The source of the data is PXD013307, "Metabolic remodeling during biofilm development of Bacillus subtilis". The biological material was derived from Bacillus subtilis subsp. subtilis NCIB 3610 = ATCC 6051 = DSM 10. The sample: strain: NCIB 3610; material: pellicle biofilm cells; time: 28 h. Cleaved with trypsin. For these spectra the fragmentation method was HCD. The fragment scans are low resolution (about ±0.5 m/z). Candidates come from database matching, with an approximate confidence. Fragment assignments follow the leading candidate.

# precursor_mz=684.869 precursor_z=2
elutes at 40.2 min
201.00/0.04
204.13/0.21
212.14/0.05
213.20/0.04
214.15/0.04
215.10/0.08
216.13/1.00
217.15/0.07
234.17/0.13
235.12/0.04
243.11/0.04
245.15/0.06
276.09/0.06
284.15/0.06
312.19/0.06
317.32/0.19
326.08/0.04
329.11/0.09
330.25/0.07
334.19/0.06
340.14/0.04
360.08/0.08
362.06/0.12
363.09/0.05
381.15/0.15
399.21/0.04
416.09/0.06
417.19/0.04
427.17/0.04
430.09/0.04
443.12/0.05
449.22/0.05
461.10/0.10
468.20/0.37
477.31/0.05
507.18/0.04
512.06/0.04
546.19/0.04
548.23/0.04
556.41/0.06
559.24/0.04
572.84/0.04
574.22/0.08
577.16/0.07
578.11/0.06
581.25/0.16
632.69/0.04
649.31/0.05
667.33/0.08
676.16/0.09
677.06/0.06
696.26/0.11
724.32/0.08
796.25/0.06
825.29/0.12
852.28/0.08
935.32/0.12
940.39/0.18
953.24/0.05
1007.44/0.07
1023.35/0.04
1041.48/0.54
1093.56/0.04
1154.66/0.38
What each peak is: 204.13 -> y_2 +GK | 317.32 -> y_3 +L | 416.09 -> y_4 +V | 461.10 -> y_8(2+) | 1007.44 -> y_9 +S | 572.84 -> y_10(2+) +H | 362.06 -> b_3 +[-17.0265]-QLH | 449.22 -> b_4 +S | 577.16 -> b_5 +Q | 724.32 -> b_6 +F | 852.28 -> b_7 +Q | 399.21 -> y_4-NH3 | 559.24 -> b_5-H2O | 935.32 -> b_8-H2O | 468.20 -> b_8-H2O(2+) | 334.19 -> a_3 | 696.26 -> a_6
Matches:
- [-17.0265]-QLHSQFQTVLGK	0.99
Mods: cyclisation to pyroglutamate on the N-terminus
Elemental formula: C62H97N17O18
Theoretical neutral mass: 1367.7197 Da
Intensity explained: 27%
Bond coverage: 9 of 11
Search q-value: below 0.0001
From protein: Exodeoxyribonuclease 7 large subunit (xseA, P54521)
Protein positions: 380-391
Protein's organism: Bacillus subtilis